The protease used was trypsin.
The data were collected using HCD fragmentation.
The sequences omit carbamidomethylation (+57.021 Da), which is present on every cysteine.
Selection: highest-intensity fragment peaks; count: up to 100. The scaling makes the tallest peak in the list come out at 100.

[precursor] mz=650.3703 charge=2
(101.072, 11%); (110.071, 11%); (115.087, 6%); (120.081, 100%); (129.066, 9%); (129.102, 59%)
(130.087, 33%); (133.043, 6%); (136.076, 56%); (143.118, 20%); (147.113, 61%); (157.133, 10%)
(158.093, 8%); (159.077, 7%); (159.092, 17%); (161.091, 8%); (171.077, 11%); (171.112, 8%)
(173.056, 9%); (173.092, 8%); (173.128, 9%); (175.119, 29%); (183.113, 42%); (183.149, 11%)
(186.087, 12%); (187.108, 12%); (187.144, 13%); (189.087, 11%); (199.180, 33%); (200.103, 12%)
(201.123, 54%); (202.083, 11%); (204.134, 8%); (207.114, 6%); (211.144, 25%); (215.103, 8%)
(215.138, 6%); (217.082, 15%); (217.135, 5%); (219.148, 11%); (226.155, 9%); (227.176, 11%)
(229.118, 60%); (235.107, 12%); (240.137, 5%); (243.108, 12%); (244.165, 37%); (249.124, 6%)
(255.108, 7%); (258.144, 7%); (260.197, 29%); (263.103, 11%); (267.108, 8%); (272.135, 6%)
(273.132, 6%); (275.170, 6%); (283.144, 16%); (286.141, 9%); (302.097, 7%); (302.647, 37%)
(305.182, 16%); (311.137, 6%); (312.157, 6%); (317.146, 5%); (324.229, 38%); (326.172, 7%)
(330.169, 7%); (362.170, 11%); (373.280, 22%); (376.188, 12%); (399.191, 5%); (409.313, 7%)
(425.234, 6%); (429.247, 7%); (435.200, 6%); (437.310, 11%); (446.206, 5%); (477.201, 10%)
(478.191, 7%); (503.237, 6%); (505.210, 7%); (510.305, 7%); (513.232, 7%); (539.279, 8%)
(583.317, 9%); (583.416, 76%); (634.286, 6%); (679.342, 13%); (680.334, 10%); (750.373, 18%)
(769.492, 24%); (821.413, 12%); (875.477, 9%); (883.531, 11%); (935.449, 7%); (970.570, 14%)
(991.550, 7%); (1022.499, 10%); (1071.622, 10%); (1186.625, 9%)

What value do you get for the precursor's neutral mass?
Evaluating 2 × (m/z − 1.00728) gives 1298.726 Da.

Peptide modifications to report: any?
No, none to report.

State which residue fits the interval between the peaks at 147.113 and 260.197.
It works out to 113.084, which fits leucine or isoleucine (L/I) (residue mass 113.084).

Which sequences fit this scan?
1. LDTSNWPLLLK, 0.99

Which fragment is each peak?
147.113 is y1; 260.197 is y2; 373.280 is y3; 583.416 is y5; 769.492 is y6; 883.531 is y7; 970.570 is y8; 1071.622 is y9; 229.118 is b2; 330.169 is b3; 129.102 is y1-H2O; 130.087 is y1-NH3; 312.157 is b3-H2O; 399.191 is b4-H2O; 513.232 is b5-H2O; 201.123 is a2; 324.229 is int. PLL; 437.310 is int. PLLL; 510.305 is int. WPLL; 159.092 is immonium W

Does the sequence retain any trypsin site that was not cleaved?
None were missed.

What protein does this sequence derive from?
Dyskeratosis congenita 1 dyskerin (EmuJ_000063500, A0A087VX70), residues 34 to 44.

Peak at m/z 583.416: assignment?
m/z 583.416 is due to y5, that is, the last 5 residues (PLLLK), charge 1+.